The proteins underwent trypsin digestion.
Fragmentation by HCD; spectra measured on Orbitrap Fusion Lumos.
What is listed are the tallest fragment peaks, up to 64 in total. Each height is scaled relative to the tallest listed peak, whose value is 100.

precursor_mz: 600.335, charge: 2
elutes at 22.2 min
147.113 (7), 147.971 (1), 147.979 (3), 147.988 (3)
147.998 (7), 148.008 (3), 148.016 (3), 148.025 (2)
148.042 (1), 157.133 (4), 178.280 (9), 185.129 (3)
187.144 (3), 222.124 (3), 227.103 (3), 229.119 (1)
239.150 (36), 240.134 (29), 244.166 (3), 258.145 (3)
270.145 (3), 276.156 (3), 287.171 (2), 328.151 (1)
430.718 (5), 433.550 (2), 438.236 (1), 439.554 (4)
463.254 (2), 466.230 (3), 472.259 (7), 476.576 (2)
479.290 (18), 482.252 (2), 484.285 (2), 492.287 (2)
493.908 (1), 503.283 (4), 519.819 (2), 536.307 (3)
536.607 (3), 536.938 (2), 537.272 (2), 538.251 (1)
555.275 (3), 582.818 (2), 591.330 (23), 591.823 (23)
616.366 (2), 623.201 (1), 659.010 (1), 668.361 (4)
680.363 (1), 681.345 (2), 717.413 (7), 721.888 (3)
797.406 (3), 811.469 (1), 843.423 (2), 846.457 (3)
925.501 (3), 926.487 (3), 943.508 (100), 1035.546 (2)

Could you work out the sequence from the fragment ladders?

Precursor m/z 600.335 at 2+ works out to 1198.655 Da neutral mass.

The y ions, taken from the C-terminus, build up from water plus a proton (19.018):
y1 147.113: +128.095 = K
y2 276.156: +129.043 = E
y4 503.283: +227.127 = a gap (could be A + R, or L/I + N, or Q + V, in either order)
y5 616.366: +113.083 = L/I
y6 717.413: +101.047 = T
y7 846.457: +129.044 = E
y8 943.508: +97.051 = P
The gap from the last y ion to the whole peptide (MH+) is 256.15, which corresponds to a gap (could be K + Q, in either order)

Together the steps give [256.15]PETL[227.127]EK, with each open stretch written as its mass. Mass does not tell L from I, so L stands for either.

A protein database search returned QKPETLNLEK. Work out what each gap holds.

256.15: QK, 256.154 by calculation
227.127: NL, 227.127 by calculation
Whole peptide: calculated 1198.656 Da, measured 1198.655.

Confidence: 99%
What each peak is:
* 147.113 = y1
* 276.156 = y2
* 503.283 = y4
* 616.366 = y5
* 717.413 = y6
* 846.457 = y7
* 943.508 = y8
* 472.259 = y8²⁺
* 536.307 = y9²⁺
* 258.145 = y2-H2O
* 925.501 = y8-H2O
* 926.487 = y8-NH3
* 463.254 = y8-H2O²⁺
* 239.150 = b2-H2O
* 240.134 = b2-NH3
* 466.230 = b4-NH3
* 680.363 = b6-NH3
* 1035.546 = b9-H2O
* 591.330 = precursor-H2O²⁺
* 591.823 = precursor-NH3²⁺
* 227.103 = internal PE
* 328.151 = internal PET
* 555.275 = internal PETLN
* 668.361 = internal PETLNL